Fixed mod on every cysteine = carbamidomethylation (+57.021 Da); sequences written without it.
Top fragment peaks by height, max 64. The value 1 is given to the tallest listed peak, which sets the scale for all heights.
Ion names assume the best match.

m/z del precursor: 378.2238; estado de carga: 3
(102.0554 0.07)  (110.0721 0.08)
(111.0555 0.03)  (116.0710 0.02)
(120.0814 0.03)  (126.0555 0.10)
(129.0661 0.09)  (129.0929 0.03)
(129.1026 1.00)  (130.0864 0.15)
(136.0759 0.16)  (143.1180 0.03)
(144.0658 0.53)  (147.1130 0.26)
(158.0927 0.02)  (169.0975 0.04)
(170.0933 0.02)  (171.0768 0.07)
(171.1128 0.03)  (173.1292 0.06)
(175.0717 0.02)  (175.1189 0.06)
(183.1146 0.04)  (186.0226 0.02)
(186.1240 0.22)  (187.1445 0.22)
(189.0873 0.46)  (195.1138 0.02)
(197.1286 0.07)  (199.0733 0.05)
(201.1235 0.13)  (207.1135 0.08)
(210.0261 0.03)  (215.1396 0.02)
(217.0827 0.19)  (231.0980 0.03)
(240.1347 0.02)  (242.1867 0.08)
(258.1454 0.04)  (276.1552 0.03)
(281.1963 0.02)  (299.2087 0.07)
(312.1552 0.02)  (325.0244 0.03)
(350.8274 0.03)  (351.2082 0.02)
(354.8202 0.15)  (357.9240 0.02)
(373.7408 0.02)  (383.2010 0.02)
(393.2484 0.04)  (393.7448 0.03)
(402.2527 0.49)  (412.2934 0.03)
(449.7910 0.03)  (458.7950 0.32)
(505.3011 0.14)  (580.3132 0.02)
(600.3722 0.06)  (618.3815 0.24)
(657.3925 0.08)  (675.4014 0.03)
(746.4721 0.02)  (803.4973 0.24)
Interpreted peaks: {"y1 +K": 147.1130, "y2 +E": 276.1552, "y4 +KT": 505.3011, "y5 +L": 618.3815, "y6 +K": 746.4721, "y6^2+": 373.7408, "y7 +G": 803.4973, "y7^2+": 402.2527, "y8^2+ +I": 458.7950, "b2 +DT": 217.0827, "b5^2+ +IGK": 258.1454, "y1-H2O": 129.1026, "y1-NH3": 130.0864, "y5-H2O": 600.3722, "y7-H2O^2+": 393.2484, "y7-NH3^2+": 393.7448, "y8-H2O^2+": 449.7910, "b2-H2O": 199.0733, "b3-H2O": 312.1552, "a2": 189.0873, "int IG-CO": 143.1180, "int IG": 171.1128, "int GK": 186.1240, "int TI-CO": 187.1445, "int TI-H2O": 197.1286, "int TI": 215.1396, "int TE": 231.0980, "int KL": 242.1867, "int IGK": 299.2087, "int IGKL": 412.2934, "immonium E": 102.0554}
Best hit: DTIGKLKTEK
Est. probability: 0.99
Lower-ranked matches: none close
Elemental formula: C49H89N13O17
Precursor mass error: -0.3 ppm
Intensity explained: 69%
Bond coverage: 7 of 9
Source protein: Outer dense fiber protein 2 (ODF2, Q5BJF6)
Organism: Homo sapiens
Stretches of unproven order: D1-T2, K7-T8

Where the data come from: Organism(s): Homo sapiens. Sample details: material: ejaculated spermatozoa. Proteolysis was carried out with trypsin. Fragmentation technique: HCD.